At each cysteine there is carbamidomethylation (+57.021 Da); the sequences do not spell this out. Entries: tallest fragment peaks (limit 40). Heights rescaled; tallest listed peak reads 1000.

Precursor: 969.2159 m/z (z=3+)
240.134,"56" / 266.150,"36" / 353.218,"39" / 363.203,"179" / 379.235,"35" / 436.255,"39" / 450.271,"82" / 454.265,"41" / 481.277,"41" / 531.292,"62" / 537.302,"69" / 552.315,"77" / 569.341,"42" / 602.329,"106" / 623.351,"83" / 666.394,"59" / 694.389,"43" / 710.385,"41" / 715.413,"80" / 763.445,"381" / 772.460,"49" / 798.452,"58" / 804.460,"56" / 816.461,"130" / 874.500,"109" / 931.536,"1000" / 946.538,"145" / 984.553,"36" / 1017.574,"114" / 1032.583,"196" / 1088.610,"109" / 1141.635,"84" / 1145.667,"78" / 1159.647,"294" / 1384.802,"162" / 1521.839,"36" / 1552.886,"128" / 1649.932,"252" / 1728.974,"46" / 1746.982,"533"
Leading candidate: SPPIAAPVAAAAAAPPPAPAALTPAPPPPVTR (high)
PTMs: none
Formula: C135H217N35O36
Calculated mass: 2904.6225 Da
Precursor error: +1.1 ppm
Matched intensity: 87%
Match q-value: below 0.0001
Protein: GTPase-activating protein GYP5 (SMACR_06265, A0A8S8ZK03)
Taxon: Sordaria macrospora
Order not fixed by the main ion series: S1-A6, P7-A9, P17-A18, P19-A21, P24-A25, P28-R32
Peak labels: 569.341 -> y5, 666.394 -> y6, 763.445 -> y7, 931.536 -> y9, 1032.583 -> y10, 1145.667 -> y11, 1384.802 -> y14, 1552.886 -> y16, 1649.932 -> y17, 1746.982 -> y18, 537.302 -> b6, 804.460 -> b9, 946.538 -> b11, 1017.574 -> b12, 1088.610 -> b13, 1159.647 -> b14, 1521.839 -> b18, 552.315 -> y5-17, 1728.974 -> y18-18, 715.413 -> b8-18, 1141.635 -> b14-18, 240.134 -> AAP internal, 266.150 -> APP internal, 353.218 -> PIAA internal, 363.203 -> APPP internal, 379.235 -> PPIA internal, 450.271 -> PPIAA internal, 454.265 -> PAALT internal, 481.277 -> PVAAAA internal, 531.292 -> PPPAPA internal

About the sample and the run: Source organism: Sordaria macrospora. Experimental condition: strain: R19027 (wild type); genotype: wild type; genome: PRJNA391581; material: mycelium; time: 7 days; medium: BMM liquid medium; method: trypsin digestion, pH 8. Proteins were subjected to digestion with trypsin.